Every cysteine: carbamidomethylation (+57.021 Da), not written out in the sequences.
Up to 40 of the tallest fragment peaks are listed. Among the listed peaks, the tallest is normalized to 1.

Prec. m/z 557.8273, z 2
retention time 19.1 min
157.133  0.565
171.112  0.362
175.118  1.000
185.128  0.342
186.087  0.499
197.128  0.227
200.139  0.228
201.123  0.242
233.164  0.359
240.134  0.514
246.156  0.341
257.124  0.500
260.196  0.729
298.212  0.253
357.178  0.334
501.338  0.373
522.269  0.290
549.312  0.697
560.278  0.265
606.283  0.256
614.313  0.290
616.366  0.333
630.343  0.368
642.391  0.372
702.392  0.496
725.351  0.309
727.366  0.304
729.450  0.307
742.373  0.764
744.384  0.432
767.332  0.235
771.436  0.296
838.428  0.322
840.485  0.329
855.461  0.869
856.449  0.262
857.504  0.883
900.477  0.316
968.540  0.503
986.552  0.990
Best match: KEQIDQIIK
Match probability: 0.99
Also possible: none
Modified residues: none
Molecular formula: C49H87N13O16
Calculated monoisotopic mass: 1113.6394 Da
Precursor error: +0.6 ppm
Intensity explained: 49%
Backbone bonds with an ion: 8 of 8
Observed mass: 1113.640 Da
Order taken from the database: none
Marked peaks:
157.133  0.565 "?"
171.112  0.362 "?"
175.118  1.000 "?"
185.128  0.342 "?"
186.087  0.499 "?"
197.128  0.227 "?"
200.139  0.228 "?"
201.123  0.242 "?"
233.164  0.359 "?"
240.134  0.514 "b2-H2O"
246.156  0.341 "?"
257.124  0.500 "?"
260.196  0.729 "y2"
298.212  0.253 "?"
357.178  0.334 "internal-QID"
501.338  0.373 "y4"
522.269  0.290 "?"
549.312  0.697 "prec-NH3 2+"
560.278  0.265 "?"
606.283  0.256 "?"
614.313  0.290 "b5"
616.366  0.333 "y5"
630.343  0.368 "?"
642.391  0.372 "?"
702.392  0.496 "?"
725.351  0.309 "b6-NH3"
727.366  0.304 "?"
729.450  0.307 "y6"
742.373  0.764 "b6"
744.384  0.432 "?"
767.332  0.235 "?"
771.436  0.296 "?"
838.428  0.322 "b7-NH3"
840.485  0.329 "y7-NH3"
855.461  0.869 "b7"
856.449  0.262 "?"
857.504  0.883 "y7"
900.477  0.316 "?"
968.540  0.503 "b8"
986.552  0.990 "y8"

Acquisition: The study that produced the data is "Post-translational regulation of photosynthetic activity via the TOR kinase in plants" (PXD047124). The sample originates from Nicotiana benthamiana. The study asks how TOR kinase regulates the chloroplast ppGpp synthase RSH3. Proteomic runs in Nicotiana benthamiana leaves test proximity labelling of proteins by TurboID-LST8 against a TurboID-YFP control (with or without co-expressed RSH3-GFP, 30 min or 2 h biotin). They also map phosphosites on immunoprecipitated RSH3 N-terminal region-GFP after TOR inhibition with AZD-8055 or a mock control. Conditions of this sample: material: leaf; treatment: biotin labelling; time: 30 min; extract: streptavidin enrichment of biotinylated proteins. The peptides result from digestion with trypsin. Fragmentation by HCD; spectra measured on Q Exactive.